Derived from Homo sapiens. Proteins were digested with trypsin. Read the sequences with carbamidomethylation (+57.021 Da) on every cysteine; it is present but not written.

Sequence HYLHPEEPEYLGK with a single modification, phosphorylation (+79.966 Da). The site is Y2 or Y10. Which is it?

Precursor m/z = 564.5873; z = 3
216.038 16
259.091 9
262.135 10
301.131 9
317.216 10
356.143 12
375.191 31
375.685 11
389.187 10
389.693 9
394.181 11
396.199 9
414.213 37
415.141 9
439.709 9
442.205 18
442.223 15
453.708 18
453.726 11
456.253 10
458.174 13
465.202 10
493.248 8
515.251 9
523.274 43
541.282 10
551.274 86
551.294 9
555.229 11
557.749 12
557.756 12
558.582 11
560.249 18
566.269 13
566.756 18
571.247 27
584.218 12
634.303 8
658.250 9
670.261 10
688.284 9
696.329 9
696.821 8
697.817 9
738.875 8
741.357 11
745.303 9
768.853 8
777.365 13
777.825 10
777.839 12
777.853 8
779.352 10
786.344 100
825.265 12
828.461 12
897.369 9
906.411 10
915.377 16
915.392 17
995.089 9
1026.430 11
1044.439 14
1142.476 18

Y10 carries the modification: HYLHPEEPEY(ph)LGK. Agreement with b3 at 414.213, b4 at 551.274 and y6 at 786.344 is found for Y10 but not for Y2.

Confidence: 99%
Peaks accounted for:
259.09	int(EE)
301.13	b2
317.22	y3
356.14	int(PEE)
389.19	b6 2+
396.20	b3-H2O
414.21	b3
453.71	b7 2+
551.27	b4
557.75	b9-H2O 2+
558.58	parent-H2O 3+
560.25	y4
566.76	b9 2+
571.25	y9 2+
688.28	b10 2+
696.33	y11 2+
768.85	y12-H2O 2+
777.37	b6
777.85	y12 2+
786.34	y6
825.27	int(PEEPEY(ph))
897.37	y7-H2O
906.41	b7
915.39	y7
1026.43	y8-H2O
1044.44	y8